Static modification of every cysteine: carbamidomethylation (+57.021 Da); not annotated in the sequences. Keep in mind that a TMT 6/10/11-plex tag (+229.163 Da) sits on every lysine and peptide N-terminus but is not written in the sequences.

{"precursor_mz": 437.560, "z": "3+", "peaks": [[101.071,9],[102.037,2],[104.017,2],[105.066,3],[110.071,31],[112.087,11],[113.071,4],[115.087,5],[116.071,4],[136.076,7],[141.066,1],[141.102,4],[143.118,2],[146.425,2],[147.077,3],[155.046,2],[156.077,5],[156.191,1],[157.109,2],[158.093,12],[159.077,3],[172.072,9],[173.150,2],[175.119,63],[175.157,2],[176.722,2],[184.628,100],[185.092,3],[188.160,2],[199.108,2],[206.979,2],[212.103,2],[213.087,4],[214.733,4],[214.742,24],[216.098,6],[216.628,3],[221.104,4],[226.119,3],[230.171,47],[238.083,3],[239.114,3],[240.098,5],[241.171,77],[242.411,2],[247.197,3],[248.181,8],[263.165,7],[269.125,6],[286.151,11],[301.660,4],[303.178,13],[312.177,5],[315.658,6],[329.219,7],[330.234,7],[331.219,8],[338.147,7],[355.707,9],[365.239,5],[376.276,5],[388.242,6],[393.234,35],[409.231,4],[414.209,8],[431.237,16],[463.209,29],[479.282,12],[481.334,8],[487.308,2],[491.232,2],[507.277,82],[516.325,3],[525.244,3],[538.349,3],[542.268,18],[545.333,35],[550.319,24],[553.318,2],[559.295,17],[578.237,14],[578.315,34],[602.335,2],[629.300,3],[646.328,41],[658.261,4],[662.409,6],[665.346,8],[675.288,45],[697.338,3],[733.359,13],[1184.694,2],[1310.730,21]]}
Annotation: Q immonium at 101.071; R-NH3 immonium at 112.087; Y immonium at 136.076; y1-H2O at 157.109; y1-NH3 at 158.093; y1 at 175.119; intact tag at 230.171; y2-NH3 at 286.151; y2 at 303.178; a1 at 365.239; b1 at 393.234; y3-NH3 at 414.209; y3 at 431.237; a2 at 479.282; b2 at 507.277; y4-NH3 at 542.268; a3 at 550.319; y4 at 559.295; b3 at 578.315; y5-NH3 at 629.300; y5 at 646.328; b4 at 665.346; y6 at 733.359
Shortlist:
1. YNASSQQQR [confident]
Modifications: only the fixed ones
Theoretical neutral mass: 1309.6578 Da
Share of listed intensity explained: 44%
Bond coverage: 8 of 8
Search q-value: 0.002
Protein's organism: Homo sapiens
Residues the ladder does not order: none

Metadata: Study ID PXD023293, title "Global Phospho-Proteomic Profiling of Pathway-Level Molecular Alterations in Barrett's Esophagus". Organism(s): Homo sapiens. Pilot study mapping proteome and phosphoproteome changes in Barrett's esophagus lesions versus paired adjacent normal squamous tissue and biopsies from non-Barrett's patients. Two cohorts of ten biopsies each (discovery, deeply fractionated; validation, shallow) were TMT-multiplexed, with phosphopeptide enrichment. Sample conditions: material: esophageal biopsy; multiplexed: Barrett's esophagus, paired adjacent normal and non-Barrett's control biopsies. Enzyme: trypsin. Analysis was carried out on Q Exactive HF-X. The peak lists were processed by MaxQuant, which moves fragments of known charge to their 1+ m/z.